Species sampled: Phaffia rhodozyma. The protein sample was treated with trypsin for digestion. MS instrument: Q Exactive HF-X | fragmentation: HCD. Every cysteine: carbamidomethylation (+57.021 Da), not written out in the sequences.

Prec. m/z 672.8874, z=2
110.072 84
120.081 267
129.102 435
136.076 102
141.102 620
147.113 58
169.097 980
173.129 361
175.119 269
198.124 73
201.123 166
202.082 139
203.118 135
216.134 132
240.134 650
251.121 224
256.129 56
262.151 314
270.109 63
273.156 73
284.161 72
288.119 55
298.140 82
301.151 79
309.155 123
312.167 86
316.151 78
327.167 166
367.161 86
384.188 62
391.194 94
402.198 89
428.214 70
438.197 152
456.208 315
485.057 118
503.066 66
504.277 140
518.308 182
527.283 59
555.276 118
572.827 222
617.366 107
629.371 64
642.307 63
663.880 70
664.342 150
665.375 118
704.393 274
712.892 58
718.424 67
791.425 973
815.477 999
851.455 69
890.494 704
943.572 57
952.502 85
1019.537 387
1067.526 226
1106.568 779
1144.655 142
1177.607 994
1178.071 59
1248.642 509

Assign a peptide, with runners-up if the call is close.
SLGGSKPTVPFVR
Confidence in the match: confident, 99%

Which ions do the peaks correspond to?
imm(F) = 120.081; a2 = 173.129; y1 = 175.119; b2 = 201.123; internal GGS = 202.082; b3-H2O = 240.134; internal GSK = 273.156; b5-H2O = 384.188; b5 = 402.198; y4 = 518.308; y11++ = 572.827; y12++ = 629.371; precursor-H2O++ = 663.880; y6 = 718.424; y7 = 815.477; y8 = 943.572; y11 = 1144.655